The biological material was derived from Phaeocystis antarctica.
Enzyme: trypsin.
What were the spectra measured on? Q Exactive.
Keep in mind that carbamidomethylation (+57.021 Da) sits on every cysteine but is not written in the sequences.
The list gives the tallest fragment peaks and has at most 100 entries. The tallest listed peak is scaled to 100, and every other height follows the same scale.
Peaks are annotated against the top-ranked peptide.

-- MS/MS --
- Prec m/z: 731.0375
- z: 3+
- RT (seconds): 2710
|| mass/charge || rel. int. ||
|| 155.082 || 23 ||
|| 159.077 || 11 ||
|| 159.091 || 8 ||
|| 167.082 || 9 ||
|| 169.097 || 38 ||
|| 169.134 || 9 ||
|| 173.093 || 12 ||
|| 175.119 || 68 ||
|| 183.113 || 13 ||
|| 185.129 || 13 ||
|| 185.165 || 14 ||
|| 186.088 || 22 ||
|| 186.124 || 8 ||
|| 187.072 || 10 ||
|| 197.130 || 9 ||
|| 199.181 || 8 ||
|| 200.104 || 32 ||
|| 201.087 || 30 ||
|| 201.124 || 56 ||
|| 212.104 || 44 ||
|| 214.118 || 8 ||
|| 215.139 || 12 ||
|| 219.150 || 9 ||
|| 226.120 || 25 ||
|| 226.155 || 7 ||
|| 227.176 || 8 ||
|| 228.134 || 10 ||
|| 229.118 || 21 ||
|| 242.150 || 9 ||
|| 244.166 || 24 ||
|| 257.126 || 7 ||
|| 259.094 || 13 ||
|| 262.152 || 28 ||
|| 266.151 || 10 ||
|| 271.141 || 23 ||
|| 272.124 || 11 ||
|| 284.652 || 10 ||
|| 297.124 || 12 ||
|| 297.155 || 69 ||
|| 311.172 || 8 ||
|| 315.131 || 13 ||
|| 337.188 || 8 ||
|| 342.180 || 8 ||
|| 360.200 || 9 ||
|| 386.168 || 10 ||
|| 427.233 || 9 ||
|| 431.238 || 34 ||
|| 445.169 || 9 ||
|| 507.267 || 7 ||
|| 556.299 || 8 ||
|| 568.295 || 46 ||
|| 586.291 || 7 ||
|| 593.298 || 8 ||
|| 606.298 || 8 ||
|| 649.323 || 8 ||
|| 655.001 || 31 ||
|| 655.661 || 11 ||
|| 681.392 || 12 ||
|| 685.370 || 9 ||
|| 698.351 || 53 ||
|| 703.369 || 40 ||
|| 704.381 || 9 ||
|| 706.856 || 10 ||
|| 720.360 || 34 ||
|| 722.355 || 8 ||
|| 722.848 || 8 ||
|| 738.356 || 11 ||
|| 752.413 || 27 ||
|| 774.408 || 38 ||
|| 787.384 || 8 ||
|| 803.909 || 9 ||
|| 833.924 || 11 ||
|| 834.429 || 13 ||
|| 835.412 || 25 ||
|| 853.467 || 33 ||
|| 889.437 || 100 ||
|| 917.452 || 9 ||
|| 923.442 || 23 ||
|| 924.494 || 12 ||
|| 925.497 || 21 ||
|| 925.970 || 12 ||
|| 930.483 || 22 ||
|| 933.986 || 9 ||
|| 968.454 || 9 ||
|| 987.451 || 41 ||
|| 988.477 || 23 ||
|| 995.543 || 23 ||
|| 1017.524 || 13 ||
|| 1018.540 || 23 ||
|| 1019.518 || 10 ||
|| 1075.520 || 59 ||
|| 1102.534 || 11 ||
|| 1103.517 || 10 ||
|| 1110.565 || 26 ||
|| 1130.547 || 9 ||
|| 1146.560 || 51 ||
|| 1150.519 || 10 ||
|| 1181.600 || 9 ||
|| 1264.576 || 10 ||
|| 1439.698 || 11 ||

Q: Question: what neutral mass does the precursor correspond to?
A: Applying (m/z − 1.00728) × 3 yields 2190.091 Da.

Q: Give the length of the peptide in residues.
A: 24 residues in total.

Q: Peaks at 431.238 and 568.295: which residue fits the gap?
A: That is a gap of 137.057, so it matches histidine (H) (residue mass 137.059).

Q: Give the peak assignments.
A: 175.119 y1, 360.200 y3, 431.238 y4, 568.295 y5, 284.652 y5++, 681.392 y6, 752.413 y7, 853.467 y8, 427.233 y8++, 924.494 y9, 995.543 y10, 1110.565 y11, 1181.600 y12, 720.360 y16++, 833.924 y19++, 655.001 y22+++, 229.118 b2, 923.442 b11, 1439.698 b17, 889.437 y20-NH3++, 201.124 a2, 228.134 int GGL, 257.126 int AQG, 297.155 int PAQ, 834.429 y19++ isotope

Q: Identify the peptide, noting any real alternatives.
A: EVPAQGGLGGGSADAATALHAANR 99%